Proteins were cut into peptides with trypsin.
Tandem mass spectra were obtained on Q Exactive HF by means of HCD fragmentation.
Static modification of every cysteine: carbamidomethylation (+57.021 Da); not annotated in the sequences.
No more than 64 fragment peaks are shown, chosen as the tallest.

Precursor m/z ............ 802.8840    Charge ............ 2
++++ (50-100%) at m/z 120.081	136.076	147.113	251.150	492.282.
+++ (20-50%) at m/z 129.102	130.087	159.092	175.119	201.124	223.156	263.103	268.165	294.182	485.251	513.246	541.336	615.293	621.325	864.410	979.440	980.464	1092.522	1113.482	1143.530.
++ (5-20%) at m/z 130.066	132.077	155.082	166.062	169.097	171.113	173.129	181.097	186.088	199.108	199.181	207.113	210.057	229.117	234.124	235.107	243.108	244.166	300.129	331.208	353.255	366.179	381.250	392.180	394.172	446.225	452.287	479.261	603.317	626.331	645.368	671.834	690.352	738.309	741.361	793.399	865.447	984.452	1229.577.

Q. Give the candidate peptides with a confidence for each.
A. FDIHLDAGDEPTFK
Match probability: 99%

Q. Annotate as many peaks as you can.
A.
mz,ion
120.081,F immonium
492.282,y4+
251.150,internal IH
147.113,y1+
513.246,b4+
1092.522,y10+
294.182,y2+
979.440,y9+
129.102,y1-H2O+
615.293,y11++
223.156,internal IH-CO
485.251,a4+
130.087,y1-NH3+
864.410,y8+
201.124,internal DI-CO
263.103,b2+
1113.482,b10+
621.325,y5+
235.107,a2+
626.331,b5+
366.179,internal DIH
229.117,internal DI
603.317,y5-H2O+
741.361,b6+
181.097,internal PT-H2O
199.108,internal PT
171.113,internal PT-CO
984.452,b9+
1229.577,y11+
671.834,y12++
479.261,internal DIHL